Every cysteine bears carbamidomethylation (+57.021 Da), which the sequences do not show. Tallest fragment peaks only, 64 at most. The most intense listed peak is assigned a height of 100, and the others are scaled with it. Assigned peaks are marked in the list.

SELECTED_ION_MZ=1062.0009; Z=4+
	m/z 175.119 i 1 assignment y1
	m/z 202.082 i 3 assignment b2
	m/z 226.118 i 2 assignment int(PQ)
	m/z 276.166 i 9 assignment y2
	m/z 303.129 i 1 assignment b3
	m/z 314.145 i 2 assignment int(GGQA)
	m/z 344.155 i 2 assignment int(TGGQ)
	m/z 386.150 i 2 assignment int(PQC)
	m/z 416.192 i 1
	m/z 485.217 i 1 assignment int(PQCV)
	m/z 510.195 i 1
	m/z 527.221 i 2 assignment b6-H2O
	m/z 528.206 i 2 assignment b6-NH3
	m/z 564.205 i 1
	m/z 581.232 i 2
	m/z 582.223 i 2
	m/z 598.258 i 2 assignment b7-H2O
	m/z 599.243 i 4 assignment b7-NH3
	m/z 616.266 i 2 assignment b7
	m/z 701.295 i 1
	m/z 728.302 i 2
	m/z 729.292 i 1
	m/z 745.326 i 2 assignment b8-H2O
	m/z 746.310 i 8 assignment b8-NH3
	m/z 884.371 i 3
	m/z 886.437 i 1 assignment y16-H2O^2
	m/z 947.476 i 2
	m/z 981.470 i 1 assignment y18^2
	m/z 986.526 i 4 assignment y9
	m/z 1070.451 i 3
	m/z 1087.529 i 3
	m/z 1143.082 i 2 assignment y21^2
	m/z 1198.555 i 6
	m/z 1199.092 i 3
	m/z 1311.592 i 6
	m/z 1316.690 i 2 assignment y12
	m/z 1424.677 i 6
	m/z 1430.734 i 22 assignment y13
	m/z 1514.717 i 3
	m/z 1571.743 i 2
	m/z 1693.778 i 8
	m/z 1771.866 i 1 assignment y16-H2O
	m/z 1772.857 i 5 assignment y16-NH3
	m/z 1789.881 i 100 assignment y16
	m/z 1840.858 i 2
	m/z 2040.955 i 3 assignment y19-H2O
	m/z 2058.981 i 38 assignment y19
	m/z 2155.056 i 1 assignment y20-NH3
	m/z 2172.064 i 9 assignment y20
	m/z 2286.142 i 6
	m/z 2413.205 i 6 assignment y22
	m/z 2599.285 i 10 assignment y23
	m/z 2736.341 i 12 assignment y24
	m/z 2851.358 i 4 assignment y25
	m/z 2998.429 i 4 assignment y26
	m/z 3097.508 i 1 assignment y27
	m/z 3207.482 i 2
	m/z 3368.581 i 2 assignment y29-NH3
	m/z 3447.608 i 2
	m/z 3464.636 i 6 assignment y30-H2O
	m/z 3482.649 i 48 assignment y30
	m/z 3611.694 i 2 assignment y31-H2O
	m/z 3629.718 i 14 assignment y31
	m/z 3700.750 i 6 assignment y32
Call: SNTGGQAFPQCVFDHWQILPGDPFDNSSRPSQVVAETR (prob. 99%)
PTMs: only the fixed ones | Elemental formula: C185H274N54O60S | Theoretical neutral mass: 4243.9770 Da | Bond coverage: 21 of 37 | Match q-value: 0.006 | Precursor neutral mass: 4243.974 Da | Stretches of unproven order: S1-N2, G4-Q6, P9-C11, G21-D22, P23-D25, S27-R29, P30-E36

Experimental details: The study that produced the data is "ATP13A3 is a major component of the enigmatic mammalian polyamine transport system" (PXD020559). The sample was obtained from Cricetulus griseus. Sample details: strain: CHO cells; material: cells; extract: membrane fraction. Peptides were produced with trypsin as the protease. Data acquired on Q Exactive HF. Charge deconvolution was applied to those fragments whose charge was readable.